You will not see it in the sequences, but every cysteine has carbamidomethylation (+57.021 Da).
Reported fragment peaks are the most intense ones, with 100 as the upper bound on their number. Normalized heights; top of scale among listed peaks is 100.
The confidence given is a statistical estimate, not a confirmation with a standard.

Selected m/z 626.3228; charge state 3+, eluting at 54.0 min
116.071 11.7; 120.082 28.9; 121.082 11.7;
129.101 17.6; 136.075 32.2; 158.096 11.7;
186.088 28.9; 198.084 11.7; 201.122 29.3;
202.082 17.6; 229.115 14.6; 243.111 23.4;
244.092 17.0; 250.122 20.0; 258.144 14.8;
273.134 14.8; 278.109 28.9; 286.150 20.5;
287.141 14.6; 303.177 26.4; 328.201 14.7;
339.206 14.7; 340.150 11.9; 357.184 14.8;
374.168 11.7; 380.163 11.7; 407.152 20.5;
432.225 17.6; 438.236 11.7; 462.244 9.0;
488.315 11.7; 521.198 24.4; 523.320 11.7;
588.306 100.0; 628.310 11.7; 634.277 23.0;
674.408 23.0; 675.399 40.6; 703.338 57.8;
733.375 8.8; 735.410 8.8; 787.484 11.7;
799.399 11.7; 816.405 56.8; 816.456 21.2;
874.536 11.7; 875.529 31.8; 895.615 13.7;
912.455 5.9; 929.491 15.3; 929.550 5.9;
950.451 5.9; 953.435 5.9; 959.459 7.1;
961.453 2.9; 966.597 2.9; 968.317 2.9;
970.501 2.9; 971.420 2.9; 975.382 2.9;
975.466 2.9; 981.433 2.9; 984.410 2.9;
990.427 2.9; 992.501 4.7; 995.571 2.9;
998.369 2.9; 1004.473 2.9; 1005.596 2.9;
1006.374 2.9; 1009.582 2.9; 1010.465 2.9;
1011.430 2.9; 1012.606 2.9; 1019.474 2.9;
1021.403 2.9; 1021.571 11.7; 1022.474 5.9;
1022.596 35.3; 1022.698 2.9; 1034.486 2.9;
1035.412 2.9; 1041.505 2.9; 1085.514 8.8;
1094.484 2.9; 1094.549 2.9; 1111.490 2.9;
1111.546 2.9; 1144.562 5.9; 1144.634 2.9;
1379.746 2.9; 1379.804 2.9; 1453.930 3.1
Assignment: NYENLVNTLLDGVEQR
Est. probability: 90%
PTMs: none
Chemical formula: C80H129N23O29
Intensity explained: 38%
Observed mass: 1875.947 Da
Order not fixed by the main ion series: N1-Y2, V6-T8, G12-V13, Q15-R16
Marked peaks:
ion	m/z
immonium Y	136.075
y1-NH3	158.096
a2	250.122
b2	278.109
y2-NH3	286.150
y2	303.177
b3	407.152
y3	432.225
b4	521.198
y5	588.306
b5	634.277
y6	703.338
y7-NH3	799.399
y7	816.405
y8-NH3	912.455
y8	929.491

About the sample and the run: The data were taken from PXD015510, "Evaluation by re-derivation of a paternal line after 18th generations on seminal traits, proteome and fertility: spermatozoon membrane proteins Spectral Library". This sample is of Oryctolagus cuniculus cuniculus origin. The digest was prepared with trypsin. The data come from TripleTOF 5600.